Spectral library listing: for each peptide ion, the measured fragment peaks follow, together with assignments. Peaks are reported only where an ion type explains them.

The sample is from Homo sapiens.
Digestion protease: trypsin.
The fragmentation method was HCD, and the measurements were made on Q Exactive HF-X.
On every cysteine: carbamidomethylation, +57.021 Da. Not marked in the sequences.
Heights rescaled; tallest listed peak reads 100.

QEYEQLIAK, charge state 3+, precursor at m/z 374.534
129.103 77 y1-H2O
130.087 50 y1-NH3
136.076 100 imm Y
147.113 82 y1
200.140 18 y2-H2O
201.125 11 y2-NH3
218.150 94 y2
230.115 13 a2
240.098 41 b2-H2O
241.080 12 b2-NH3
258.109 36 b2
331.234 44 y3
403.163 20 b3-H2O
404.146 20 b3-NH3
421.173 28 b3
444.320 12 y4
532.205 20 b4-H2O
550.217 10 b4
555.352 6 y5-NH3
660.263 6 b5-H2O
ID confidence: near certain